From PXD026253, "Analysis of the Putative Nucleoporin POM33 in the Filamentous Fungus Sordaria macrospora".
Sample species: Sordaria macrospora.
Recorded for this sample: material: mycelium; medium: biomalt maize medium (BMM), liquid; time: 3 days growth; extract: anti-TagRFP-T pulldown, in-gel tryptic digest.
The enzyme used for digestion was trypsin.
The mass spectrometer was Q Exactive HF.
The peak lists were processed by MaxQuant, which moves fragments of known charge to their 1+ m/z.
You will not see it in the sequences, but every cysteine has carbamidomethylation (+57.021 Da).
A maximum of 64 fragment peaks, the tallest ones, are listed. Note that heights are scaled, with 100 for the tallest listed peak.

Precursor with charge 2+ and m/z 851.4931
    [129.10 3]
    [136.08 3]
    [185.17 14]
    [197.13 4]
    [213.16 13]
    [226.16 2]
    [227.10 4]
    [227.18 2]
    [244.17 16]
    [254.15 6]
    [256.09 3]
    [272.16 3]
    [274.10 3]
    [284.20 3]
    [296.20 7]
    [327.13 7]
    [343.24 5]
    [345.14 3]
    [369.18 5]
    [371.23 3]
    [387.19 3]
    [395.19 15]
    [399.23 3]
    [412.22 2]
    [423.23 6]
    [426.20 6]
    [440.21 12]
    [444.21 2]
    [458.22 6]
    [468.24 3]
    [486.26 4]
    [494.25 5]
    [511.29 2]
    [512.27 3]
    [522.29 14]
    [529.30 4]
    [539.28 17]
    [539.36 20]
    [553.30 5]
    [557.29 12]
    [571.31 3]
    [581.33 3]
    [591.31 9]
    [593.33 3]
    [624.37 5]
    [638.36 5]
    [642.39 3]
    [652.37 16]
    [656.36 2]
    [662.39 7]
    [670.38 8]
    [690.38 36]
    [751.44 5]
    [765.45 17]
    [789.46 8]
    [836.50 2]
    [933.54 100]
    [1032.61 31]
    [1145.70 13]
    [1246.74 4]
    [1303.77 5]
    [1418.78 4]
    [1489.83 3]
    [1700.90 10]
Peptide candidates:
  LVADGTIVPAPEPVVPK (confidence 99%)
Formula: C79H132N18O23; Precursor error: +0.2 ppm; Explained intensity: 72%; Bonds covered: 11 of 16; Observed mass: 1700.972 Da; Residues whose order the peaks leave open: L1-V2, P9-A10, P11-E12, P13-V14, P16-K17
Annotation:
129.10: y1-H2O
185.17: a2
197.13: int. VP
213.16: b2
226.16: y2-H2O
227.10: int. PE
244.17: y2
254.15: int. GTI-H2O
256.09: int. DGT-H2O
272.16: int. GTI
274.10: int. DGT
284.20: b3
296.20: int. PVV
343.24: y3
345.14: int. ADGT
371.23: int. GTIV
387.19: int. DGTI
395.19: int. PAPE
423.23: int. PEPV
522.29: int. PEPVV
529.30: a6
539.28: b6-H2O
539.36: y5
557.29: b6
591.31: int. PAPEPV
642.39: a7
652.37: b7-H2O
670.38: b7
751.44: b8-H2O
765.45: y7
933.54: y9
1032.61: y10
1145.70: y11
1246.74: y12
1303.77: y13
1418.78: y14
1489.83: y15